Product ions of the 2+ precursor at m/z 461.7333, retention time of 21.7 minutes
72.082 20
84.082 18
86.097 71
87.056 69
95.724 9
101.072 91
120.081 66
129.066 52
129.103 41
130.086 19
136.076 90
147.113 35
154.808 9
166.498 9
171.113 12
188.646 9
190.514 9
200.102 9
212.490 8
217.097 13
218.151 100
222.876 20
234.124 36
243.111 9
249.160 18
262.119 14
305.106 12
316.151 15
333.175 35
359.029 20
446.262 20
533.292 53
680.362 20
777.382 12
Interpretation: GANFSLDAK 0.90
PTMs: none
Molecular formula: C40H63N11O14
Calculated monoisotopic mass: 921.4556 Da
Explained intensity: 74%
Protein: Lincomycin-condensing protein lmbA (SMACR_04456, A0A8S8ZUP2)
Position in protein: 446-454
Organism: Sordaria macrospora
Residues whose order the peaks leave open: G1-A2
Marked peaks: immonium K-NH3 84.08, immonium L/I 86.10, immonium N 87.06, a2 101.07, immonium F 120.08, b2 129.07, y1-H2O 129.10, y1-NH3 130.09, y1 147.11, y2 218.15, internal-NF-CO 234.12, b3 243.11, internal-NF 262.12, y3-NH3 316.15, y3 333.18, y4 446.26, y5 533.29, y6 680.36, y7-NH3 777.38

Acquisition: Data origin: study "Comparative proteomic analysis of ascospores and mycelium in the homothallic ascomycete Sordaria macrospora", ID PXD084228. Sample source (organism): Sordaria macrospora. Mycelium (liquid SWG, 4 days) or ascospores (solid SWG, 9-12 days) ground in liquid nitrogen, lysed; 12% SDS-PAGE lanes cut into 6 slices, in-gel digestion, C18 STAGE tips; nanoLC C18 on Q Exactive HF, data-dependent top-10 HCD. Sample conditions: genotype: wild type; medium: SWG medium. Protease for the digest: trypsin. Spectra were acquired by HCD fragmentation; the instrument was Q Exactive HF.